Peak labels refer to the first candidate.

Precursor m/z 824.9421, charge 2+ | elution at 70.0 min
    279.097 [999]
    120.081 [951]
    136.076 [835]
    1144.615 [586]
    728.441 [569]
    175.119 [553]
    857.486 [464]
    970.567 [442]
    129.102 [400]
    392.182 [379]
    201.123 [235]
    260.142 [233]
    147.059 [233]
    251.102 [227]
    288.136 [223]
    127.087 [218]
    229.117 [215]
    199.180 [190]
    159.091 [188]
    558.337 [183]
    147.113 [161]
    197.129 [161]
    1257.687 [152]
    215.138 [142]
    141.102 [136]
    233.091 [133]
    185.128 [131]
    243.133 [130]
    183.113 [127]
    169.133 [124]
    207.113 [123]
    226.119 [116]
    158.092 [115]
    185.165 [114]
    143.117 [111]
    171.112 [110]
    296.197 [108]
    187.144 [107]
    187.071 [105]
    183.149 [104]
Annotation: b(2) 279.097 | imm Y 136.076 | y(10) 1144.615 | y(7) 728.441 | y(1) 175.119 | y(8) 857.486 | y(9) 970.567 | b(3) 392.182 | internal-DL-CO 201.123 | internal-LC(pam)-CO 260.142 | a(2) 251.102 | internal-LC(pam) 288.136 | internal-DL 229.117 | y(5) 558.337 | y(11) 1257.687 | internal-LE-CO 215.138 | internal-LA 185.128 | internal-LE 243.133 | y(1)-NH3 158.092 | internal-GL-CO 143.117 | internal-GL 171.112 | internal-EG 187.071
Best candidate: YDLLC(pam)LEGLAQALR 90%
Modified residues: propionamide on C5 | Elemental formula: C73H121N19O22S | Explained intensity: 66% | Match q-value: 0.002

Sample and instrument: Digestion enzyme: trypsin. These are HCD spectra.